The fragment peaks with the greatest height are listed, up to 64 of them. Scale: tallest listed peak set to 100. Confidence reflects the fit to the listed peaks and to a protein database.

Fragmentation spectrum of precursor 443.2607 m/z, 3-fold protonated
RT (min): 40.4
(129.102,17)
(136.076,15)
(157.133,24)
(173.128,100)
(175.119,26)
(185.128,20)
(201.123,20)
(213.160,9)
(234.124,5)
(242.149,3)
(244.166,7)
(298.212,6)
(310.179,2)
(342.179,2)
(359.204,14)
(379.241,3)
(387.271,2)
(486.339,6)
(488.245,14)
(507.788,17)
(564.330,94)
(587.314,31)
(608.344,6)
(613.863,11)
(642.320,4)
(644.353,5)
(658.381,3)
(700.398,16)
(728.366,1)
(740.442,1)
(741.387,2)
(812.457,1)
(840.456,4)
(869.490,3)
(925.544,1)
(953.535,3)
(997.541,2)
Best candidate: TVIQERDVVIR
ID confidence: confident
Mods: none | Mass error: -1.3 ppm | Bonds covered: 7 of 10 | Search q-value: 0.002 | Protein: SWI/SNF-related matrix-associated actin-dependent regulator of chromatin subfamily A containing DEAD/H box 1 (Smarcad1, Q04692) | Organism: Mus musculus | Neutral mass: 1326.760 Da | Order not fixed by the main ion series: Q4-E5, R6-D7, V9-I10
Fragment assignments:
  173.128 a2
  175.119 y1
  201.123 b2
  213.160 internal-VI
  242.149 internal-IQ
  379.241 y6^2
  387.271 y3
  486.339 y4
  507.788 y8^2
  564.330 y9^2
  613.863 y10^2
  740.442 y6-17
  869.490 y7-17
  997.541 y8-17

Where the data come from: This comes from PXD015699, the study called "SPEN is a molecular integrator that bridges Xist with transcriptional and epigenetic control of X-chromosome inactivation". The sample under study is from Mus musculus. The sample: material: nuclear extract; extract: GFP-trap immunoprecipitate. Digestion was done with trypsin. The instrument was Q Exactive HF-X, and the fragmentation method was HCD.